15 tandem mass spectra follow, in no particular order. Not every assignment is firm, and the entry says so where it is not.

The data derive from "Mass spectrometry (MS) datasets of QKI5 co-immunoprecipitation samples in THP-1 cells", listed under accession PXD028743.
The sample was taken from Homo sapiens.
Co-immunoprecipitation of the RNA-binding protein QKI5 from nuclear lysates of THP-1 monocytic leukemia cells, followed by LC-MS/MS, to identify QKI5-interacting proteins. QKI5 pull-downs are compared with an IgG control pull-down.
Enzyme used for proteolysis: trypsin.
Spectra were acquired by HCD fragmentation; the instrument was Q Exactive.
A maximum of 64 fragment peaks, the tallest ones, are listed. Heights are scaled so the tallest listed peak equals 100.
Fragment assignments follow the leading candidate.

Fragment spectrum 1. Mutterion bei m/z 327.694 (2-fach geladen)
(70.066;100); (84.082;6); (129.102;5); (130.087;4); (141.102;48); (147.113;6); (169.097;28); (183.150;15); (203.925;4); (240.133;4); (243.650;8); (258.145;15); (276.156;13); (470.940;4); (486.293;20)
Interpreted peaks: no ion series assigned
Call: none found

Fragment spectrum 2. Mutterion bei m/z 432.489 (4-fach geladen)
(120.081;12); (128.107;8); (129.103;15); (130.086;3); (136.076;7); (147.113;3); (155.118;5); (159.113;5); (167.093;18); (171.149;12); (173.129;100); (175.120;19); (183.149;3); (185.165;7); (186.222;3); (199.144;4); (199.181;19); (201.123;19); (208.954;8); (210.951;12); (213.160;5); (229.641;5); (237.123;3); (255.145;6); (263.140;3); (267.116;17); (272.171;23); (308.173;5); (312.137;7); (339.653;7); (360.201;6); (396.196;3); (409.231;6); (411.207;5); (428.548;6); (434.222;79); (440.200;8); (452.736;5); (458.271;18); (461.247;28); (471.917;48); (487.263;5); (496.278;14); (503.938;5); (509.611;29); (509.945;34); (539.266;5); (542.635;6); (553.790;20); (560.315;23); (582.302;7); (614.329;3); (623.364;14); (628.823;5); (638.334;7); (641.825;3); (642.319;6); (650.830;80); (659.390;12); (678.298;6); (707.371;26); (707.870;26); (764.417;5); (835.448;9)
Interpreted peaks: y1 175.12 | y2 272.17 | y3 409.23 | y5 623.36 | y7 835.45 | y8^2 496.28 | y9^2 553.79 | y10^2 650.83 | y10^3 434.22 | y11^2 707.37 | y11^3 471.92 | y12^3 509.61 | y13^3 542.64 | b2 201.12 | y2-NH3 255.15 | y10-H2O^2 641.83 | y10-NH3^2 642.32 | a2 173.13 | int. VI-CO 185.17 | int. VI 213.16 | int. IH[+57.0215] 308.17 | y12^3+i 509.95 | y11^2+i 707.87
Call: TVIIH[+57.0215]DRPDITHPR
ID confidence: favoured
Close rivals: TVIIHD[+57.0215]RPDITHPR [outside chance]
The doubt is over which residue is modified.

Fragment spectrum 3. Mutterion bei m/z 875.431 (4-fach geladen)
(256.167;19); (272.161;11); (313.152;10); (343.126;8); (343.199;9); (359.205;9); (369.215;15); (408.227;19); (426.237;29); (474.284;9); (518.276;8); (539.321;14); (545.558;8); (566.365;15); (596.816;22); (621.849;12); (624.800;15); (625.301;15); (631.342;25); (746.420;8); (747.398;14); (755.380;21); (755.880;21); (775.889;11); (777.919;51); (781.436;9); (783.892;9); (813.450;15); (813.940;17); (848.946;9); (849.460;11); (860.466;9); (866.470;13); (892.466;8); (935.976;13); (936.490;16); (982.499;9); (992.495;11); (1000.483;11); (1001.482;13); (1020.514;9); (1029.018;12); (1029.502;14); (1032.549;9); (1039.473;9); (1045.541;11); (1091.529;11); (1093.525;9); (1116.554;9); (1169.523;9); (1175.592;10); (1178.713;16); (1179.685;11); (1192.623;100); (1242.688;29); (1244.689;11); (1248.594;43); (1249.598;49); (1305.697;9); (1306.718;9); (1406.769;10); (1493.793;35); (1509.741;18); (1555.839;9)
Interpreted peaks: y4 518.28 | y7 860.47 | y9 1032.55 | y11 1242.69 | y11^2 621.85 | y14^2 777.92 | y15^2 813.45 | y16^2 848.95 | y17^2 892.47 | y18^2 935.98 | y20^2 1029.02 | b3 272.16 | b4 369.22 | y15-CH4SO^2 781.44 | y20-NH3^2 1020.51 | int. PSQ 313.15 | int. VKD 343.20 | int. SQPI 426.24
Call: SALPYSSFSSDQGLGESSAAPSQPITAVKDM[+15.9949]PVR as its M+2 isotope
ID confidence: probable
Modified residues: oxidation on M31
Chemical formula: C150H238N40O54S
Calculated monoisotopic mass: 3495.6828 Da

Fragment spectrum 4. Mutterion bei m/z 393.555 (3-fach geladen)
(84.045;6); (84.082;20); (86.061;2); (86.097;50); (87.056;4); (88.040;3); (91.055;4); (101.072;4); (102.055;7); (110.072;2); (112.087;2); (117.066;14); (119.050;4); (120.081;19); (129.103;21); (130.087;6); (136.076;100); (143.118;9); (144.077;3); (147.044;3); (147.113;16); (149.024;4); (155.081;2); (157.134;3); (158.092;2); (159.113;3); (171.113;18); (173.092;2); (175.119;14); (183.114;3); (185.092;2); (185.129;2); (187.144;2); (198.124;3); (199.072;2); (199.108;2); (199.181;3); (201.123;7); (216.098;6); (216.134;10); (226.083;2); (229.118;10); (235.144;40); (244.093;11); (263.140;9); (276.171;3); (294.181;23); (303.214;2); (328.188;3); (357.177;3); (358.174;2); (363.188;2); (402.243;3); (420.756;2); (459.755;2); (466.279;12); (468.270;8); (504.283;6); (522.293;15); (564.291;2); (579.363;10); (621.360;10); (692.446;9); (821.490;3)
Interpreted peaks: y1 175.12 | y2 303.21 | y3 466.28 | y4 579.36 | y5 692.45 | y6 821.49 | y7^2 468.27 | b3 358.17 | y1-NH3 158.09 | y6-H2O^2 402.24 | y7-NH3^2 459.76 | a1 117.07 | a2 216.13 | int. NE-CO 216.10 | int. NE-H2O 226.08 | int. NE 244.09 | int. NEL 357.18 | immonium E-H2O 84.05 | immonium K-NH3 84.08 | immonium L/I 86.10 | immonium N 87.06 | immonium E 102.06 | immonium R-NH3 112.09 | immonium Y 136.08
Call: [+57.0215]-SVNELIYKR
ID confidence: favoured

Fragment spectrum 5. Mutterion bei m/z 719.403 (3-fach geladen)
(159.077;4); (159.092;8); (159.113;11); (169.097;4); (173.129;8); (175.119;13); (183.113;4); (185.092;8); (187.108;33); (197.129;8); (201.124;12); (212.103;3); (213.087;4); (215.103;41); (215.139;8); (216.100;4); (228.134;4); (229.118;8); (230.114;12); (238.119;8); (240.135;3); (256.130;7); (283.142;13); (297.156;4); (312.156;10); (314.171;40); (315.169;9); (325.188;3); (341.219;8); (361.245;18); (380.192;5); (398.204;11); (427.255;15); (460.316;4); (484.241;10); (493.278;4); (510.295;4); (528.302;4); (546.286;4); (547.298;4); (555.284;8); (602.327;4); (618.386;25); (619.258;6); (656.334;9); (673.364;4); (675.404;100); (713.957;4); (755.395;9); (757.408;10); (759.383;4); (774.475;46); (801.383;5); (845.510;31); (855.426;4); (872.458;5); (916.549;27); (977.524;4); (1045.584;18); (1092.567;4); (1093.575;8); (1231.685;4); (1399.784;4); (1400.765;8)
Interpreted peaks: y3 361.25 | y4 460.32 | y6 618.39 | y7 675.40 | y8 774.48 | y9 845.51 | y10 916.55 | y11 1045.58 | y13 1231.69 | y15 1399.78 | b3 314.17 | b4 427.26 | b5 528.30 | b7 757.41 | b5-H2O 510.30 | int. AS 159.08 | int. SV-CO 159.11 | int. PA 169.10 | int. TV-CO 173.13 | int. TV-H2O 183.11 | int. SV 187.11 | int. LT-H2O 197.13 | int. TV 201.12 | int. TQ-H2O 212.10 | int. LT 215.14 | int. GGT 216.10 | int. AVG 228.13 | int. VE 229.12 | int. TQ 230.11 | int. PAS-H2O 238.12 | int. PAS 256.13 | int. VGGT 315.17 | int. QTPA 398.20 | int. PASVE 484.24
Call: AVE[+14.0157]LTQTPASVEAAVGGTVTIK
ID confidence: probable
Modified residues: methylation on E3
Chemical formula: C94H162N24O33
Calculated monoisotopic mass: 2155.1736 Da

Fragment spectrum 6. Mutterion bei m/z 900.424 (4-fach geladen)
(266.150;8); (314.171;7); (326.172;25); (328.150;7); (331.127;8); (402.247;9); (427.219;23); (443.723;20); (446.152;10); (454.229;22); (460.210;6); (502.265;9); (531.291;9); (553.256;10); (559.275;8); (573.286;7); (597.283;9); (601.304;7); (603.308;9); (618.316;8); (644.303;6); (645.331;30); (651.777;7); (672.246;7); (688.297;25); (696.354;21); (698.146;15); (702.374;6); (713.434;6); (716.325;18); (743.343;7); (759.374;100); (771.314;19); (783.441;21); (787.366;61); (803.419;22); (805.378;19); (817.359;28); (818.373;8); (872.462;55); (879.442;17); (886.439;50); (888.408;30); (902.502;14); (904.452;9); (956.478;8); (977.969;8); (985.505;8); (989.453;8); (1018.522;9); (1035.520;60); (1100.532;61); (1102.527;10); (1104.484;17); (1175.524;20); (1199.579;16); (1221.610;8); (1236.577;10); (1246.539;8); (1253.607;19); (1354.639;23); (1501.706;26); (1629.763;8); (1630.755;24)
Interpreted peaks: y3 402.25 | y4 531.29 | y4^2 266.15 | y5 645.33 | y6 759.37 | y7 872.46 | y8 1035.52 | y9 1253.61 | y10 1354.64 | y11 1501.71 | y12 1629.76 | y15^2 977.97 | b3 328.15 | b4 427.22 | b6 688.30 | b7 787.37 | b8 886.44 | b9 985.51 | b10 1100.53 | y9-NH3 1236.58 | int. VVD 314.17 | int. PEV 326.17 | int. SQD 331.13 | int. SQDD 446.15 | int. PEVQ 454.23
Call: TPEVTC[+57.0215]VVVDVSQDDPEVQFTW[+31.9898]YINNEQVR
ID confidence: probable
Modified residues: carbamidomethylation on C6 and dioxidation on W22
Chemical formula: C156H236N40O56S
Calculated monoisotopic mass: 3597.6570 Da

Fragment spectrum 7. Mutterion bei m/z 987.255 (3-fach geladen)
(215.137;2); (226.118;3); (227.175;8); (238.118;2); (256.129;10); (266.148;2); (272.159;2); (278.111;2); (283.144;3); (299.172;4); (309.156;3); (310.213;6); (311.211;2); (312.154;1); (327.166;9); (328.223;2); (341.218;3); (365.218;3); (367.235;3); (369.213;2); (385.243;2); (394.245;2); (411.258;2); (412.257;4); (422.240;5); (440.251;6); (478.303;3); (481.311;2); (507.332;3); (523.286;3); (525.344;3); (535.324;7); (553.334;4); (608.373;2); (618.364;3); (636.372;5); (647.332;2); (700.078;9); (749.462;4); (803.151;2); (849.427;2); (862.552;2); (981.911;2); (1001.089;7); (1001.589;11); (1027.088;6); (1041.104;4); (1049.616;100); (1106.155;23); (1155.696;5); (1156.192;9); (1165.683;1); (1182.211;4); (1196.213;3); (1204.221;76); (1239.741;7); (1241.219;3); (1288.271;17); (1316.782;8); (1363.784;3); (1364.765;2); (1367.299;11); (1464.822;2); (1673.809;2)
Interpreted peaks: y11 1165.68 | y13 1363.78 | y14 1464.82 | y19^2 1001.09 | y20^2 1049.62 | y21^2 1106.16 | y22^2 1155.70 | y23^2 1204.22 | y24^2 1239.74 | y25^2 1288.27 | y26^2 1316.78 | y27^2 1367.30 | b2 227.18 | b3 328.22 | b4 385.24 | b6 553.33 | b8 749.46 | b9 862.55 | y4-NH3 481.31 | y20-NH3^2 1041.10 | b3-H2O 310.21 | b4-H2O 367.24 | b6-H2O 535.32 | b21-H2O^2 1001.59 | a6 525.34 | int. GPA 226.12 | int. TGP-H2O 238.12 | int. TGP 256.13 | int. ITG 272.16 | int. TGPA 327.17 | int. PAPV 365.22 | int. ITGP 369.21 | int. PAPVL 478.30 | y22^2+i 1156.19
Call: IITGPAPVLPPAALR[+28.0313]TPTPAGPTIMPLIR
ID confidence: outside chance

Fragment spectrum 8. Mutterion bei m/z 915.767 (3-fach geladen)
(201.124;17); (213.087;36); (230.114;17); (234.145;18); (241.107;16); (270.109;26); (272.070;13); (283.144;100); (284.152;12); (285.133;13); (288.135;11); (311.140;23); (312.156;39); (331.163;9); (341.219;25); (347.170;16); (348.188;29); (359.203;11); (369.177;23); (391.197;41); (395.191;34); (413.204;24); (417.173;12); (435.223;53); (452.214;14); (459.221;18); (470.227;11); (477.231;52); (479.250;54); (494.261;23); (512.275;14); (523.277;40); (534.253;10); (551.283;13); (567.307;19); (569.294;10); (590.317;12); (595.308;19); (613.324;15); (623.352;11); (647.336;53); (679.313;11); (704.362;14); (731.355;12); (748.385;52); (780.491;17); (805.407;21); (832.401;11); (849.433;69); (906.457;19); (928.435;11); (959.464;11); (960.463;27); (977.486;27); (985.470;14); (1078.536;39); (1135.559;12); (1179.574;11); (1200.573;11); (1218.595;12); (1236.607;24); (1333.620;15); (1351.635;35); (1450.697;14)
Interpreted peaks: y2 234.15 | y3 348.19 | y4 477.23 | y5 590.32 | y6 647.34 | y7 748.39 | y8 849.43 | y9 977.49 | y10 1078.54 | y11 1179.57 | y12 1236.61 | y13 1351.64 | y14 1450.70 | b2 311.14 | b5 679.31 | y3-NH3 331.16 | y4-H2O 459.22 | y4-H2O^2 230.11 | y7-NH3 731.36 | y8-NH3 832.40 | y9-NH3 960.46 | y12-H2O 1218.60 | y13-H2O 1333.62 | a2 283.14 | int. VT 201.12 | int. PD[+57.0215] 270.11 | int. TW 288.14 | int. PD[+57.0215]V 369.18 | int. PD[+57.0215]VT 470.23 | int. PD[+57.0215]VTV 569.29
Call: YFPD[+57.0215]VTVTWEVDGTTQTTGIENSK
ID confidence: uncertain
Close rivals: [+57.0215]-YFPDVTVTWEVDGTTQTTGIENSK [outside chance]; YFPDVTVTWE[+57.0215]VDGTTQTTGIENSK [outside chance]
The doubt is over which residue is modified.

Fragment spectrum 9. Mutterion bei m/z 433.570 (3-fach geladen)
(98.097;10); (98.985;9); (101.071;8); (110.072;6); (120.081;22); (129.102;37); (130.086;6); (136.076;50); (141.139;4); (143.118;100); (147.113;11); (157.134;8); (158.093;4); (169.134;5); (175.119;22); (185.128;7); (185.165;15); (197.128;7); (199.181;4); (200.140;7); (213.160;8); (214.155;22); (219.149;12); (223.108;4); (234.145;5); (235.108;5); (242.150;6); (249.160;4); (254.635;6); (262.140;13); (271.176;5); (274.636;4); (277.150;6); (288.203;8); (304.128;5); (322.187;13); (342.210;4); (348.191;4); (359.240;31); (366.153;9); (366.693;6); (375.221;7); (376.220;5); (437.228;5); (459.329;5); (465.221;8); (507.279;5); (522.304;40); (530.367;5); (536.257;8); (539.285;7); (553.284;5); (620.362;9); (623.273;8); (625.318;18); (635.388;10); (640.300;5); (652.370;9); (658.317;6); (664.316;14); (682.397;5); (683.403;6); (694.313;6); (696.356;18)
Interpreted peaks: y1 175.12 | y2 288.20 | y3 359.24 | y4 522.30 | y5 635.39 | b4 366.15 | b5 465.22 | b6 536.26 | b7 664.32 | y1-NH3 158.09 | y2-NH3 271.18 | y3-NH3 342.21 | a5 437.23 | int. IYA 348.19 | immonium Q 101.07 | immonium H 110.07 | immonium Y 136.08
Call: [+57.0215]-GGGHVAQIYAIR
ID confidence: uncertain
Close rivals: GGGH[+57.0215]VAQIYAIR [outside chance]
The doubt is over which residue is modified.

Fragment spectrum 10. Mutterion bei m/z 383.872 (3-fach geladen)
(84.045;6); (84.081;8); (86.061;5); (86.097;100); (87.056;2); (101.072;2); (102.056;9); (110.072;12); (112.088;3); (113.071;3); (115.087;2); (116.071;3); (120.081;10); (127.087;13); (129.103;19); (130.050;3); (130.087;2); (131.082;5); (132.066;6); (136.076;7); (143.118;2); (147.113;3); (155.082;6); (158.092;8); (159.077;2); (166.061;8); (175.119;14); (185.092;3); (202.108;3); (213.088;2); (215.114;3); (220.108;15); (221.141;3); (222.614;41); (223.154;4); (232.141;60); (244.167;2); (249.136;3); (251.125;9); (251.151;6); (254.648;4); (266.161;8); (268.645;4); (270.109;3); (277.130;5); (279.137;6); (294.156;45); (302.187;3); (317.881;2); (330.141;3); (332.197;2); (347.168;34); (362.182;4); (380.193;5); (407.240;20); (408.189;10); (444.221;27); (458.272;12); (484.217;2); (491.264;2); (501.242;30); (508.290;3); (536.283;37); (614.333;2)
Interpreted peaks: y1 175.12 | y2 232.14 | y3 347.17 | y4 444.22 | y4^2 222.61 | y5 501.24 | y5^2 251.13 | b2 294.16 | b3 407.24 | b4 536.28 | b4^2 268.65 | y1-NH3 158.09 | y2-NH3 215.11 | y3-NH3 330.14 | y5-NH3 484.22 | a1 129.10 | a2 266.16 | a4 508.29 | int. GP-CO 127.09 | int. GP 155.08 | int. PD-CO 185.09 | int. PD 213.09 | int. HI-CO 223.15 | int. HI 251.15 | int. GPD 270.11 | int. HIE-H2O 362.18 | int. HIE 380.19 | immonium E-H2O 84.05 | immonium L/I 86.10 | immonium E 102.06 | immonium H 110.07 | immonium R-NH3 112.09
Call: [+57.0215]-VHIEIGPDGR
ID confidence: uncertain
Close rivals: VH[+57.0215]IEIGPDGR [outside chance]
The doubt is over which residue is modified.

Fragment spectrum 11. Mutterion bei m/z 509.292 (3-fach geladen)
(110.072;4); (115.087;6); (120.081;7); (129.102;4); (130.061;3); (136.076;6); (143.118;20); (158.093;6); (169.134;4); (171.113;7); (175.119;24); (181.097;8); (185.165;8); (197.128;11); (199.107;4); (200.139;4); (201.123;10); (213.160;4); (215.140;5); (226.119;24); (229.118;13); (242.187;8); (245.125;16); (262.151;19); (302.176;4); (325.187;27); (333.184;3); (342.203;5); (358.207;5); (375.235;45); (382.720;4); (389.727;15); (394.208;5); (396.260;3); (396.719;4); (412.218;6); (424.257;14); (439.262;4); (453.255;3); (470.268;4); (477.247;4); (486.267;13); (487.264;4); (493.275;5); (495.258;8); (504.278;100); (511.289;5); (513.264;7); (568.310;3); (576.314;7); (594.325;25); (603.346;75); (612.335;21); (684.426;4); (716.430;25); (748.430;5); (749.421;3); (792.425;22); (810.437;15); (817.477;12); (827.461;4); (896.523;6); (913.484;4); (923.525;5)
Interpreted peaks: no ion series assigned
Call: unknown

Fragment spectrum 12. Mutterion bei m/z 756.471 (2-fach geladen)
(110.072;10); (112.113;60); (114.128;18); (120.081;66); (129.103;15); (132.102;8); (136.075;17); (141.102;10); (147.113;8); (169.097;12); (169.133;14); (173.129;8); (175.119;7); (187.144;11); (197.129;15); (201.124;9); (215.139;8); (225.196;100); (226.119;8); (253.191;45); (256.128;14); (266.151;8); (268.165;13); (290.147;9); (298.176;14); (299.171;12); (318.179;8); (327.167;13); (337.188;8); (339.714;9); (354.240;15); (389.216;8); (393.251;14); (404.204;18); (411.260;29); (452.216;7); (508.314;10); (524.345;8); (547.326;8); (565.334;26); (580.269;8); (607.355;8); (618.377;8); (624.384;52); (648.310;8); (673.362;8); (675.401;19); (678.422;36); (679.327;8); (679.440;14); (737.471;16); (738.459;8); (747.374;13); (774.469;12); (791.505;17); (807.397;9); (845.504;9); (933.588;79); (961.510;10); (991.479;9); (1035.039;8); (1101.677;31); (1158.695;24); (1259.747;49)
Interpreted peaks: y1 175.12 | y6 624.38 | y7 737.47 | y9 933.59 | y11 1101.68 | y12 1158.70 | y13 1259.75 | b2 253.19 | b3 354.24 | b4 411.26 | b5 508.31 | y6-NH3 607.36 | b4-H2O 393.25 | a1 112.11 | a2 225.20 | int. PA-CO 141.10 | int. PA 169.10 | int. PV-CO 169.13 | int. IT-CO 187.14 | int. PV 197.13 | int. IT 215.14 | int. GPA 226.12 | int. TGP 256.13 | int. PAP 266.15 | int. APV 268.17 | int. TGPA 327.17 | int. PPAA 337.19
Call: [+26.0157]-IITGPAPVLPPAALR
ID confidence: probable
Modified residues: an acetaldehyde adduct on the N-terminus
Calculated monoisotopic mass: 1510.9235 Da

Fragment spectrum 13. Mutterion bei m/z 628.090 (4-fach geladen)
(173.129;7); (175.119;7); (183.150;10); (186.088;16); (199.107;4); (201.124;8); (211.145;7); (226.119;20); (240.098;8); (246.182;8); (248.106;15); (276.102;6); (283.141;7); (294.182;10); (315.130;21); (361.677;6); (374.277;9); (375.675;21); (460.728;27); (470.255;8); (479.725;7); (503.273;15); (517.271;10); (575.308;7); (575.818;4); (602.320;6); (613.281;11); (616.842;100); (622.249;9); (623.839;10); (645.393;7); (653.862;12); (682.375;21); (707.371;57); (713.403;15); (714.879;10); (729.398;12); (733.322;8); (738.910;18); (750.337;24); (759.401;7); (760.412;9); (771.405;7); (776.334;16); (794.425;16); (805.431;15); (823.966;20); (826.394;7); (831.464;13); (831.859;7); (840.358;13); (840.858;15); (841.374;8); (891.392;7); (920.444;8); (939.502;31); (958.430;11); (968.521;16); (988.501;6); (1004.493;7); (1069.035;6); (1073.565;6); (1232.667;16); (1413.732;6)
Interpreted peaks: y2 246.18 | y3 374.28 | y6 645.39 | y7 760.41 | y8 831.46 | y9 968.52 | y12^2 653.86 | y13^2 682.38 | y14^2 738.91 | y16^2 823.97 | b5 613.28 | b6 750.34 | b6^2 375.68 | b8 920.44 | b8^2 460.73 | b9^2 517.27 | b11^2 602.32 | b13^2 714.88 | b14^2 771.41 | b6-NH3 733.32 | precursor-NH3^4 623.84 | int. GPQ 283.14
Call: [+26.0157]-KAEEEHLGILGPQLHADVGDKVK
ID confidence: favoured

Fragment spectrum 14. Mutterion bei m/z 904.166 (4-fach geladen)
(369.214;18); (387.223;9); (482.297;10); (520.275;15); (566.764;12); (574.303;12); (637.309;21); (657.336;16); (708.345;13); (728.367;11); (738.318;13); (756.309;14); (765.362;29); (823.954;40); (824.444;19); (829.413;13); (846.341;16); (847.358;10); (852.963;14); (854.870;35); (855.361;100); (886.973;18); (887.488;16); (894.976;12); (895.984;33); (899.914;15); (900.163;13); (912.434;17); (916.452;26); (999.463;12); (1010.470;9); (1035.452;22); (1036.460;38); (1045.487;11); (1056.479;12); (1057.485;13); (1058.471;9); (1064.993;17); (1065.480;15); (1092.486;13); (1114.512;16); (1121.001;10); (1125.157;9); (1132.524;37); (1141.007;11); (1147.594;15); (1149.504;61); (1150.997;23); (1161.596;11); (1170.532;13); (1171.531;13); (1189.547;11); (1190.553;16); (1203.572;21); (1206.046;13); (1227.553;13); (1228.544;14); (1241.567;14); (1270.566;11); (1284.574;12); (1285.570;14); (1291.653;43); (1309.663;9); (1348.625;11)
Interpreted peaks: y5 520.28 | y6 657.34 | y7 728.37 | y8 829.41 | y9 916.45 | y10 1045.49 | y11 1132.52 | y11^2 566.76 | y12 1203.57 | y20^2 1036.46 | b10 1190.55 | b12 1348.63 | b18^2 1035.45 | b20^2 1149.50 | b21^2 1206.05 | b22^2 1241.57 | y11-H2O 1114.51 | precursor-NH3^4 899.91 | precursor-NH3^4+i 900.16
Call: KLAEEEDLFDSAH[+57.0215]PEEGDLDLASESTAHAQSSK
ID confidence: outside chance

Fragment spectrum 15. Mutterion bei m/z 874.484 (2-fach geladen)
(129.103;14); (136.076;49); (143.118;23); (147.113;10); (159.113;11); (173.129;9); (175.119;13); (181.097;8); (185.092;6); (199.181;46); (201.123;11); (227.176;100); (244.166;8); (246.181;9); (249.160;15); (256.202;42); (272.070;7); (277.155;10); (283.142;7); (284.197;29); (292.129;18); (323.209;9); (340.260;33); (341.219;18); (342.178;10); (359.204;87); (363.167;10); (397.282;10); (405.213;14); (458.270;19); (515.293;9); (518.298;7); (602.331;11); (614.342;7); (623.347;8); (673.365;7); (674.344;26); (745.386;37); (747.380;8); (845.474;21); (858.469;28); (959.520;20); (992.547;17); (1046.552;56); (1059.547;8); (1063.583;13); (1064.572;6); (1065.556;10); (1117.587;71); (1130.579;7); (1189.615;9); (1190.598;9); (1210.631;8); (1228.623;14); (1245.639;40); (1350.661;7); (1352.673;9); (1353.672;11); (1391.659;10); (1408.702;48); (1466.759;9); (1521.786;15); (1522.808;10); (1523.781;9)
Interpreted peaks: y1 175.12 | y3 359.20 | y4 458.27 | y5 515.29 | y6 602.33 | y12 1245.64 | y13 1408.70 | y14 1521.79 | b2 227.18 | b3 340.26 | y3-NH3 342.18 | y12-NH3 1228.62 | y13-NH3 1391.66 | a2 199.18 | int. SL-CO 173.13 | int. PS 185.09 | int. SL 201.12 | int. IY-CO 249.16 | int. IY 277.16 | immonium Y 136.08
Call: LLIYK[+27.9949]ASSLESGVPSR
ID confidence: favoured
Close rivals: LLIYKAS[+27.9949]SLESGVPSR [outside chance]; LLIYKASS[+27.9949]LESGVPSR [outside chance]
The doubt is over which residue is modified.